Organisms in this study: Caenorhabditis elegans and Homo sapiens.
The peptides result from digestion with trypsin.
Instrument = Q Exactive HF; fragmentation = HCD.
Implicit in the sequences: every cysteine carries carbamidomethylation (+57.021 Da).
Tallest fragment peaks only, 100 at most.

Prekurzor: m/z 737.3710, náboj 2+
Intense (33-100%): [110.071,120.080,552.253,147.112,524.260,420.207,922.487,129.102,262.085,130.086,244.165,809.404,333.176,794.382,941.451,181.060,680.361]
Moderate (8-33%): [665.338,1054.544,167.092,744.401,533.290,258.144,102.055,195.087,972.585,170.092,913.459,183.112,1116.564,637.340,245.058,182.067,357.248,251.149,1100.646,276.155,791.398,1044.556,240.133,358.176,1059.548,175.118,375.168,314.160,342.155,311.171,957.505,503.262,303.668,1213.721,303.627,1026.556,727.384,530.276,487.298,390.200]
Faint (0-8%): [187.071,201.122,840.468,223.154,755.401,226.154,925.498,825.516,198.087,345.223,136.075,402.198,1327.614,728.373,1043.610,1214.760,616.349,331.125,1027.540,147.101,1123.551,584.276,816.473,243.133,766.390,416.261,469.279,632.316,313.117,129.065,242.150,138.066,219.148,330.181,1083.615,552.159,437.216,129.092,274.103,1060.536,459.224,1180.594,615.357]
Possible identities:
1) [Gln->pyro-Glu]-QVFGHLEFLSGEK: firm
Calculated mass: 1472.7300 Da
Intensity explained: 69%
Cleavages seen: 11 of 12
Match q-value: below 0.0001
Source protein: Lysine-rich nucleolar protein 1 (KNOP1, Q1ED39)
Protein positions: 102-114
Neutral mass: 1472.727 Da
Peak identities: imm(H) = 110.071, imm(F) = 120.080, b5 = 552.253, y1 = 147.112, a5 = 524.260, y4 = 420.207, y8 = 922.487, y1-H2O = 129.102, y1-NH3 = 130.086, y7 = 809.404, y3 = 333.176, b7 = 794.382, b8 = 941.451, y6 = 680.361, b6 = 665.338, b9 = 1054.544, GH-CO internal = 167.092, y5 = 533.290, y2-H2O = 258.144, imm(E) = 102.055, GH internal = 195.087, a8 = 913.459, a2 = 183.112, y10 = 1116.564, a6 = 637.340, HL internal = 251.149, y2 = 276.155, y7-H2O = 791.398, b3 = 358.176, y9 = 1059.548, FGH internal = 342.155, y9++ = 530.276, LEF internal = 390.200, GE internal = 187.071, LS internal = 201.122, HL-CO internal = 223.154, y4-H2O = 402.198, parent-H2O++ = 728.373, b10-H2O = 1123.551, LE internal = 243.133, a7 = 766.390, y11++ = 632.316, a3 = 330.181, GHLE internal = 437.216, SGE internal = 274.103